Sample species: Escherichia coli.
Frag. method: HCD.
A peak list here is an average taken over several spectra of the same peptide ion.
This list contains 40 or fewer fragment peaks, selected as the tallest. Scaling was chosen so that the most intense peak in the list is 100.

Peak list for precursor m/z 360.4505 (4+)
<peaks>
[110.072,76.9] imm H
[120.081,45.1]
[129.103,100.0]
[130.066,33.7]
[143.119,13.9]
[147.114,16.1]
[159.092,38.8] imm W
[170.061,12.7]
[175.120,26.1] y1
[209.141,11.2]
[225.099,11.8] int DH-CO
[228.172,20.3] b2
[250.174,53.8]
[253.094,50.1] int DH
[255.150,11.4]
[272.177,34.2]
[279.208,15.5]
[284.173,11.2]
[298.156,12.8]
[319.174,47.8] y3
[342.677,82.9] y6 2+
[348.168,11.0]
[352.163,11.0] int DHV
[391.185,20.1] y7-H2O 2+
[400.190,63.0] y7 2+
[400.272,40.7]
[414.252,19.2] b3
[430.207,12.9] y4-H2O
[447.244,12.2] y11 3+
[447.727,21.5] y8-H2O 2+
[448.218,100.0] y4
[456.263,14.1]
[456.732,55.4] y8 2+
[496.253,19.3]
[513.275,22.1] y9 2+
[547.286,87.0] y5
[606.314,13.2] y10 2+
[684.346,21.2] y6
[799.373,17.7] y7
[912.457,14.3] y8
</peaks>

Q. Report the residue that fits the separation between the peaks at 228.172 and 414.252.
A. Measured gap 186.080 versus residue mass 186.079: a match to tryptophan (W).

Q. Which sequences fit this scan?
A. VKWILDHVEGSR
Estimated confidence: near certain, 99%
Close rivals: none in contention